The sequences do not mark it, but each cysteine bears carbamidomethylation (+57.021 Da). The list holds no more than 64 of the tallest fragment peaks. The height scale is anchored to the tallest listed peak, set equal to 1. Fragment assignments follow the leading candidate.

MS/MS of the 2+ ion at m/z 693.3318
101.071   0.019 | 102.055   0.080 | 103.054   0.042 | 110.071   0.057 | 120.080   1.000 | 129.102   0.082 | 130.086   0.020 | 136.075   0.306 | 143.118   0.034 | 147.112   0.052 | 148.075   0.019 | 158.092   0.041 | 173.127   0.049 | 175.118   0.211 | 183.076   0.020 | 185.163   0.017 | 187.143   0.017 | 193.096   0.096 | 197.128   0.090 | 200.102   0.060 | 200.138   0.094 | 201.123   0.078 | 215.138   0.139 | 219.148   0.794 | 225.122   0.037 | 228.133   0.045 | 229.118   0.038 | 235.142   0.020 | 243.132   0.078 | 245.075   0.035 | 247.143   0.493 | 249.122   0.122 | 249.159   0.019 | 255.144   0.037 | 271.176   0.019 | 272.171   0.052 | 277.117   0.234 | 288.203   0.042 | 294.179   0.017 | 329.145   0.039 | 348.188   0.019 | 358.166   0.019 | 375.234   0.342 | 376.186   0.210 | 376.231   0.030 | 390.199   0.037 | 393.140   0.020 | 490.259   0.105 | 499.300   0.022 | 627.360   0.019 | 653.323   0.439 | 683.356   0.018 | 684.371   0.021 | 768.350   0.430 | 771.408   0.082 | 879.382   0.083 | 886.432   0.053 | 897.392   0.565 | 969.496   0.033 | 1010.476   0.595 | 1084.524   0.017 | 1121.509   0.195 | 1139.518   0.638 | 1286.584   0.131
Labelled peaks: y_1 +R at 175.118; y_2 +L at 288.203; y_3 +S at 375.234; y_4 +D at 490.259; y_5 +Y at 653.323; y_6 +D at 768.350; y_7 +E at 897.392; y_8 +L at 1010.476; y_9 +E at 1139.518; y_10 +F at 1286.584; b_2 +VF at 247.143; b_3 +E at 376.186; y_1-NH3 at 158.092; y_2-NH3 at 271.176; y_7-H2O at 879.382; y_9-H2O at 1121.509; a_2 at 219.148; a_3 at 348.188; internal SL-CO at 173.127; internal SL at 201.123; internal EL-CO at 215.138; internal EL-H2O at 225.122; internal EL at 243.132; internal ED at 245.075; internal FE-CO at 249.122; internal FE at 277.117; internal FEL at 390.199; E immonium at 102.055; F immonium at 120.080; Y immonium at 136.075
Proposed peptide: VFELEDYDSLR, probability 99%
Modified residues: none | Molecular formula: C62H92N14O22 | Calculated monoisotopic mass: 1384.6511 Da | Intensity explained: 85% | Backbone bonds with an ion: 10 of 10 | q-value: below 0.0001 | Source protein: COL6A (MEDL_55985, A0A8S3UND7) | Species: Mytilus edulis | Measured neutral mass: 1384.649 Da | Stretches of unproven order: none

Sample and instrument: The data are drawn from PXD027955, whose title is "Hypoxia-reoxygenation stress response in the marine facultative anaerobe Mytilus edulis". Organism(s): Mytilus edulis. Recorded for this sample: material: digestive gland mitochondria; extract: phosphoprotein enrichment; treatment: hypoxia-reoxygenation (10 min anoxia, 15 min reoxygenation). Proteins were subjected to digestion with trypsin. Run on Q Exactive.